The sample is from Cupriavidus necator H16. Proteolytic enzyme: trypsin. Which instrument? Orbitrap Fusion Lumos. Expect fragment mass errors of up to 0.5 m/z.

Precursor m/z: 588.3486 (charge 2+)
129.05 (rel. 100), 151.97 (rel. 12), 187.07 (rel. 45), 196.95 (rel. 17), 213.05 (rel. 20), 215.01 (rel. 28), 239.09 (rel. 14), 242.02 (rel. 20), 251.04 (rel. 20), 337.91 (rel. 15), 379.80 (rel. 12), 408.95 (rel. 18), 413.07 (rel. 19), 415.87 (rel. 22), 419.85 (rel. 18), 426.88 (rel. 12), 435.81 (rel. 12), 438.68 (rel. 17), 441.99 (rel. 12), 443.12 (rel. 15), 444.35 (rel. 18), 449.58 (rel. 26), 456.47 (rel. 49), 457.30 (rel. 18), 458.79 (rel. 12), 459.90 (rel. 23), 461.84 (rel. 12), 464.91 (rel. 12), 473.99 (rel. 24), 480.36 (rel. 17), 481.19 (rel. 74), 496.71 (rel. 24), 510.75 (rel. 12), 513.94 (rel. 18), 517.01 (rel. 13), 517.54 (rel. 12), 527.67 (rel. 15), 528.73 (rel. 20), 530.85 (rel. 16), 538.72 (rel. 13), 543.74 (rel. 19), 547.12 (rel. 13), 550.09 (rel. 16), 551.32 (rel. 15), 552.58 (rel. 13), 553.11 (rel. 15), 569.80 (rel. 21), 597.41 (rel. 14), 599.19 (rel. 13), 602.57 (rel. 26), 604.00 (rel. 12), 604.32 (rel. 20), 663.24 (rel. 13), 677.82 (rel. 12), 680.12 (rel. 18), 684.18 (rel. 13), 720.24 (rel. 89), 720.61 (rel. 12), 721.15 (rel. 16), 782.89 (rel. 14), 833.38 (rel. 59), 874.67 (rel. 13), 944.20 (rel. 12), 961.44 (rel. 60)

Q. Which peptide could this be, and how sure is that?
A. TIKIGINGFGR
Est. probability: 0.99

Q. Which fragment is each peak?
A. 550.09 y5 | 663.24 y6 +I | 720.24 y7 +G | 833.38 y8 +I | 961.44 y9 +K | 481.19 y9++ | 215.01 b2 +TI | 196.95 b2-H2O | 187.07 a2

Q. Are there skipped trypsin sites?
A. The peptide has 1, after K3.

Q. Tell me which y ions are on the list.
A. y5, y6, y7, y8 and y9.

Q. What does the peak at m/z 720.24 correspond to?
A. It is y7 at m/z 720.24: the last 7 residues (GINGFGR), charge 1+.

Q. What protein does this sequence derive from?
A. Glyceraldehyde-3-phosphate dehydrogenase (gapA, Q0K700), residues 2 to 12.